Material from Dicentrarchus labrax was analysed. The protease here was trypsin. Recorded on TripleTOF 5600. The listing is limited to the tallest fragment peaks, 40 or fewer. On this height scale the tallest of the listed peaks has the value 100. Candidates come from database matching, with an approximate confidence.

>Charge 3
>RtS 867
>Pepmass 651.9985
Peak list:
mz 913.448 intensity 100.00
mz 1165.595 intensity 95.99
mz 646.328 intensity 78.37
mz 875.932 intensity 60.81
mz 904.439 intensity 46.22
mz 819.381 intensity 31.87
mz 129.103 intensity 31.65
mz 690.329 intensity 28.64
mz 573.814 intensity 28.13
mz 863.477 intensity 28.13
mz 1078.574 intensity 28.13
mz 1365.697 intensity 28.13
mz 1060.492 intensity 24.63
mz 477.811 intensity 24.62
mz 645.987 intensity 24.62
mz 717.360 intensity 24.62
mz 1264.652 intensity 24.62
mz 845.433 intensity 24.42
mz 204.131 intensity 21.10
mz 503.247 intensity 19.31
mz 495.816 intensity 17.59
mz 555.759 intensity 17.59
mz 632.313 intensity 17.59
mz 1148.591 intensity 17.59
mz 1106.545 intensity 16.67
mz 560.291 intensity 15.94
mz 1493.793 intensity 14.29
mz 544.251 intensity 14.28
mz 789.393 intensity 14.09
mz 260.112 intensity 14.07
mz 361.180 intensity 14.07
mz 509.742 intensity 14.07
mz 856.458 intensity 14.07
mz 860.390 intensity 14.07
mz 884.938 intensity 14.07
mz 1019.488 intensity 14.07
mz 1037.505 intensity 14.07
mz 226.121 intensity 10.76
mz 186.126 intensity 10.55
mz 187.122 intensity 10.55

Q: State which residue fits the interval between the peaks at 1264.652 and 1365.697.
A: A gap of 101.045 fits threonine (T), residue mass 101.048.

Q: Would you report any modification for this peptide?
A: No.

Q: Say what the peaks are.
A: y1-H2O (129.103), b2 (186.126), y2 (204.131), b3-NH3 (226.121), precursor-H2O+++ (645.987), precursor-NH3+++ (646.328), b7 (690.329), b8 (789.393), b15++ (819.381), y7 (863.477), b16++ (875.932), y16++ (884.938), b17++ (904.439), y17++ (913.448), y9 (1078.574), y10-NH3 (1148.591), y10 (1165.595), y11 (1264.652), y12 (1365.697), y13 (1493.793)

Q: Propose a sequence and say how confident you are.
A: KGGSMQTVSSQFRENLGK
Assignment confidence: 99%